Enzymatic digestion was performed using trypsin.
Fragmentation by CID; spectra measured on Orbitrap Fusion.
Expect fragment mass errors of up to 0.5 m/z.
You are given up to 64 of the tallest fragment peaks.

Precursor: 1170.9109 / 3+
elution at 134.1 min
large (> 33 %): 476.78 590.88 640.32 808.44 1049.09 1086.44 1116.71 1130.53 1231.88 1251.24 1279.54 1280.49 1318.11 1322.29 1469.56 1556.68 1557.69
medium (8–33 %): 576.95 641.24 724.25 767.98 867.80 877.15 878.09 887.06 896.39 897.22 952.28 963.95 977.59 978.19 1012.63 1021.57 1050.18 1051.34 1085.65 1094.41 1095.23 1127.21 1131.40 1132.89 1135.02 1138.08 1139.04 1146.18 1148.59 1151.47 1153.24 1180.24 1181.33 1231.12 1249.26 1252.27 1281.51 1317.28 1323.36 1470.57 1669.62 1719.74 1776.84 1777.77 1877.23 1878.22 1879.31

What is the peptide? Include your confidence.
[+229.1629]-K[+229.1629]YSDVEVPASVTGYSFASDGDSGTC[+57.0215]SPLR
Reliability: 99%

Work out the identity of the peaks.
b7 1279.54
b7^2+ 640.32
b17^2+ 1130.53
b7 isotope 1280.49
y22^2+ 1116.71
b6^2+ 590.88
y12 1251.24
b21^2+ 1318.11
y10 1049.09
b4^2+ 476.78
y13 1322.29
b19^2+ 1231.88
y14 1469.56
y13 isotope 1323.36
y8 877.15
y12 isotope 1252.27
y10 isotope 1050.18
b14^2+ 978.19
b12^2+ 867.80
y14 isotope 1470.57
y8 isotope 878.09
b10^2+ 767.98
b4 952.28
b13^2+ 896.39
y11-H2O 1146.18
b9^2+ 724.25
b15^2+ 1021.57
b6 1180.24

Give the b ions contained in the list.
b4, b6, b7, b9, b10, b12, b13, b14, b15, b17, b19 and b21.

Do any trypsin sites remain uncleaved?
1, located after K1.

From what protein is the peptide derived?
Alpha-adducin (ADD1, P35611), residues 406 to 434.

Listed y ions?
y8, y10, y12, y13, y14 and y22.